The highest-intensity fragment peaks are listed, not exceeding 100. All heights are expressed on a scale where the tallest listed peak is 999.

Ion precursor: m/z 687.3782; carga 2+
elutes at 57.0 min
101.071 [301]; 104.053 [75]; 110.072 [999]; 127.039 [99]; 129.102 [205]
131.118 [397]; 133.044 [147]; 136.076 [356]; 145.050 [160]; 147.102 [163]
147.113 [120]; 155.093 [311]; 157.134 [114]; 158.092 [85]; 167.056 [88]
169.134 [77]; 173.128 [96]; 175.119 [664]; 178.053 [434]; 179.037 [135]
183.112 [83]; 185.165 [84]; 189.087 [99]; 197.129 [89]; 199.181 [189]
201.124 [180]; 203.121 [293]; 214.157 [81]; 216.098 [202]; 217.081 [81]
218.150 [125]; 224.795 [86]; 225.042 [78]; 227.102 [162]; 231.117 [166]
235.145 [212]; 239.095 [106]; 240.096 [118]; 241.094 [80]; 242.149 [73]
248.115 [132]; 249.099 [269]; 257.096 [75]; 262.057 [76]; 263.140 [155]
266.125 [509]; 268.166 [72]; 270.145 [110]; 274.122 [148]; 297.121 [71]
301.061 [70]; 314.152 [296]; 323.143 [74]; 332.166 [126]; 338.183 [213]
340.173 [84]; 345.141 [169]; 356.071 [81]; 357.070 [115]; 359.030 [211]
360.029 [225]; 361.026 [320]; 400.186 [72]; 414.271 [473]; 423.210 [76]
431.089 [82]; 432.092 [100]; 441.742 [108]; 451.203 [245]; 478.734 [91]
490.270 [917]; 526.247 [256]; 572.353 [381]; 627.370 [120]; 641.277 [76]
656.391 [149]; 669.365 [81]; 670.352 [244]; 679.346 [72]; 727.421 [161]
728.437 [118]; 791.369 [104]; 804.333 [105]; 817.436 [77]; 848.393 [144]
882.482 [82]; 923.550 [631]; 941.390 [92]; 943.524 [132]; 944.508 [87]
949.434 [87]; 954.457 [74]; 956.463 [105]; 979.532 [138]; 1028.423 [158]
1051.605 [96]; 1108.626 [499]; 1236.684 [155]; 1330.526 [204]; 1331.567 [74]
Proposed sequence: HQGQPVAPWVVR
Certainty: 0.99
Share of listed intensity explained: 28%
Backbone bonds with an ion: 7 of 11
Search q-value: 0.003
Protein: Uncharacterized protein (CHLRE_16g665850v5, A0A2K3CTU9)
Location: 181-192
Observed mass: 1372.742 Da
Peak identities: {"immonium Q": 101.071, "immonium H": 110.072, "y(1)-NH3": 158.092, "y(1)": 175.119, "b(2)-H2O": 248.115, "b(2)-NH3": 249.099, "b(2)": 266.125, "int(PVA)": 268.166, "b(3)": 323.143, "a(4)": 423.210, "b(4)": 451.203, "y(5)": 656.391, "y(6)": 727.421, "y(8)": 923.550, "y(9)": 1051.605, "y(10)": 1108.626, "y(11)": 1236.684}
Likely also present: LC[Carbamidomethyl]SEQLSSQSHYDYGMR, 3+, precursor 687.63. Ions: b(2) 274.122, y(4) 526.247, y(6) 804.333, y(7) 941.390, y(8) 1028.423

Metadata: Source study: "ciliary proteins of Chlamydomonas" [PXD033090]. The biological source of the sample is Chlamydomonas reinhardtii. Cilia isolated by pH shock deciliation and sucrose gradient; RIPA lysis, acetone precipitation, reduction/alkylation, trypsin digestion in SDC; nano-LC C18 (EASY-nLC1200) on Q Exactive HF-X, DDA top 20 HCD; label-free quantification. Conditions of this sample: strain: 21gr (CC-1690, mt+); genotype: wild type; material: cilia. The digest was prepared with trypsin. Peptides were fragmented with HCD.